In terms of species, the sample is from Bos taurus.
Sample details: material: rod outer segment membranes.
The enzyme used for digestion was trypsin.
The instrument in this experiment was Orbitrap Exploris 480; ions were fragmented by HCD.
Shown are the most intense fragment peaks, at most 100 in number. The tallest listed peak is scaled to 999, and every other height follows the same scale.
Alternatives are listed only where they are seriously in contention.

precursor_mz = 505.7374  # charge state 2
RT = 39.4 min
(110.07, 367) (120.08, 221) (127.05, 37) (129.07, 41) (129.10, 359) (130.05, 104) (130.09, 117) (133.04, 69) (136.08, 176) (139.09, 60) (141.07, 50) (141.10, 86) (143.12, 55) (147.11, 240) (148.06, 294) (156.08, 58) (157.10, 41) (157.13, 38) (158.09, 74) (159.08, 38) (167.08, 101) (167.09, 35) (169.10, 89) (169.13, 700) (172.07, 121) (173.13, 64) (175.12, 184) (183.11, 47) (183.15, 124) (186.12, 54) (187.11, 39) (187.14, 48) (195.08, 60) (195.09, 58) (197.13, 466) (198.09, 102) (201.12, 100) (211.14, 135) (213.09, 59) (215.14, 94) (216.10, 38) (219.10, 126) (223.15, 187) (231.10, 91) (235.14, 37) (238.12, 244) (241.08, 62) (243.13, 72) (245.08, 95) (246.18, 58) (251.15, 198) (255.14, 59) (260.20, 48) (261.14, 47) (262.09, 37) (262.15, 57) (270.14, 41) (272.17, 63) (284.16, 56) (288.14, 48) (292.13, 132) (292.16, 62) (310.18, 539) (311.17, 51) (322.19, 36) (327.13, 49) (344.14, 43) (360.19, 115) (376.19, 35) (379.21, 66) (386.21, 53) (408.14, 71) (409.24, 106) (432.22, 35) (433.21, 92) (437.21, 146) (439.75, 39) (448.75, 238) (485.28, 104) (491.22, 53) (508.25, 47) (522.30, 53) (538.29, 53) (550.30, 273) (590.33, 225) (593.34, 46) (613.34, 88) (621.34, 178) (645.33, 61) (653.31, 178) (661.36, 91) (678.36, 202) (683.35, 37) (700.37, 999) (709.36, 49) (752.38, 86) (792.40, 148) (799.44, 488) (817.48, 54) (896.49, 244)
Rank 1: EEVDEYVK (90%)
Monoisotopic mass: 1009.4604 Da
Precursor mass error: -0.2 ppm
Share of listed intensity explained: 12%
From protein: Reticulocalbin-2 (RCN2, Q0VCQ9)
Measured neutral mass: 1009.460 Da
Cleavage: one end was not made by the enzyme
Explained peaks:
y1-H2O 129.10
y1-NH3 130.09
immonium Y 136.08
y1 147.11
a2 231.10
b2-H2O 241.08
y2 246.18
y3 409.24
y4 538.29
y5 653.31
y6 752.38